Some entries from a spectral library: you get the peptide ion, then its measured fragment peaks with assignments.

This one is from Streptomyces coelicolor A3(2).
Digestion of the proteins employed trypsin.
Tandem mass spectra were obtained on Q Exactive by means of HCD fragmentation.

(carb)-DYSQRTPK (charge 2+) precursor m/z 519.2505
productMz:110.071 | h:5.1
productMz:112.086 | h:9.3 | ann:immonium R-NH3
productMz:115.086 | h:7.1
productMz:119.048 | h:5.9
productMz:129.101 | h:32.9 | ann:y1-H2O
productMz:130.085 | h:8.4 | ann:y1-NH3
productMz:131.044 | h:8.5 | ann:a1
productMz:136.075 | h:100.0 | ann:immonium Y
productMz:141.101 | h:4.0
productMz:147.112 | h:9.7 | ann:y1
productMz:149.044 | h:4.0
productMz:155.080 | h:6.2
productMz:157.107 | h:8.6
productMz:159.039 | h:5.9 | ann:b1
productMz:167.054 | h:8.4
productMz:169.107 | h:4.1
productMz:175.117 | h:12.0
productMz:197.102 | h:8.8
productMz:226.153 | h:6.5 | ann:y2-H2O
productMz:244.163 | h:17.6 | ann:y2
productMz:251.100 | h:33.0
productMz:268.138 | h:3.8
productMz:277.079 | h:4.5
productMz:279.095 | h:4.2
productMz:299.059 | h:29.5
productMz:299.217 | h:4.2
productMz:340.219 | h:4.1
productMz:344.972 | h:8.1
productMz:358.702 | h:7.0 | ann:y6(2+)
productMz:370.216 | h:5.1
productMz:372.195 | h:5.5 | ann:int(SQR)
productMz:413.257 | h:4.6
productMz:433.253 | h:9.1
productMz:434.731 | h:4.5
productMz:440.234 | h:13.8 | ann:y7(2+)
productMz:441.259 | h:3.8
productMz:441.763 | h:47.3
productMz:481.283 | h:6.9
productMz:489.798 | h:25.0
productMz:490.292 | h:19.3
productMz:497.746 | h:11.3
productMz:498.802 | h:19.6
productMz:501.309 | h:4.9 | ann:y4
productMz:502.296 | h:5.1
productMz:502.786 | h:10.8
productMz:510.275 | h:5.1
productMz:510.738 | h:4.6 | ann:precursor-NH3(2+)
productMz:510.810 | h:13.0
productMz:511.301 | h:54.4
productMz:535.260 | h:4.4 | ann:int(YSQR)
productMz:583.275 | h:8.7
productMz:588.305 | h:4.0
productMz:608.308 | h:4.8
productMz:612.343 | h:6.1 | ann:y5-NH3
productMz:629.370 | h:10.2 | ann:y5
productMz:672.373 | h:4.1
productMz:695.390 | h:4.0
productMz:698.387 | h:7.9 | ann:y6-H2O
productMz:699.377 | h:8.0 | ann:y6-NH3
productMz:716.398 | h:37.0 | ann:y6
productMz:766.344 | h:5.2
productMz:865.500 | h:4.2
productMz:879.459 | h:5.0 | ann:y7
productMz:882.517 | h:6.7
Posterior probability: 85%

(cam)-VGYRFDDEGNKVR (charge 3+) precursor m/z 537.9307
productMz:102.055 | h:4.3 | ann:immonium E
productMz:112.086 | h:5.3 | ann:immonium R-NH3
productMz:115.086 | h:6.0
productMz:116.070 | h:3.3
productMz:120.080 | h:5.8 | ann:immonium F
productMz:129.101 | h:100.0 | ann:a1
productMz:130.086 | h:3.6
productMz:136.075 | h:19.0 | ann:immonium Y
productMz:146.062 | h:3.4
productMz:147.112 | h:2.8
productMz:148.074 | h:2.4
productMz:158.091 | h:4.4 | ann:y1-NH3
productMz:169.096 | h:3.0
productMz:175.118 | h:28.2 | ann:y1
productMz:178.052 | h:3.7
productMz:193.096 | h:13.5 | ann:int(GY-CO)
productMz:205.096 | h:2.7
productMz:209.090 | h:2.7
productMz:210.024 | h:4.1
productMz:214.116 | h:4.1 | ann:b2
productMz:221.091 | h:2.7 | ann:int(GY)
productMz:226.116 | h:9.0
productMz:259.152 | h:2.5
productMz:274.185 | h:10.8 | ann:y2
productMz:283.138 | h:2.6
productMz:287.174 | h:3.8 | ann:y5(2+)
productMz:303.143 | h:5.8
productMz:334.178 | h:2.2
productMz:342.690 | h:6.7 | ann:y6-H2O(2+)
productMz:351.696 | h:2.3 | ann:y6(2+)
productMz:360.162 | h:3.1
productMz:377.191 | h:3.7 | ann:int(GYR)
productMz:402.173 | h:2.3
productMz:402.279 | h:8.8 | ann:y3
productMz:499.293 | h:3.2 | ann:y4-NH3
productMz:516.323 | h:4.1 | ann:y4
productMz:522.923 | h:2.8
productMz:556.315 | h:3.5 | ann:y5-NH3
productMz:573.342 | h:15.1 | ann:y5
productMz:639.282 | h:7.6
productMz:651.283 | h:2.1
productMz:655.863 | h:2.2
productMz:684.373 | h:3.9 | ann:y6-H2O
productMz:685.363 | h:4.1 | ann:y6-NH3
productMz:697.287 | h:3.5
productMz:699.836 | h:6.9 | ann:y11(2+)
productMz:702.386 | h:14.7 | ann:y6
productMz:710.823 | h:2.5 | ann:b12-NH3(2+)
productMz:711.330 | h:3.2 | ann:b12-NH3(2+) iso1
productMz:719.345 | h:2.4 | ann:b12(2+)
productMz:719.837 | h:8.7 | ann:y12-NH3(2+)
productMz:725.842 | h:3.5
productMz:728.347 | h:39.6 | ann:y12(2+)
productMz:734.349 | h:4.6
productMz:750.359 | h:3.0
productMz:754.309 | h:13.5
productMz:766.310 | h:3.2
productMz:795.373 | h:2.6 | ann:b6
productMz:817.414 | h:5.7 | ann:y7
productMz:865.379 | h:8.6
productMz:883.357 | h:2.6
productMz:910.396 | h:6.3 | ann:b7
productMz:932.434 | h:3.5 | ann:y8
productMz:1079.494 | h:4.9 | ann:y9
Posterior probability: 90%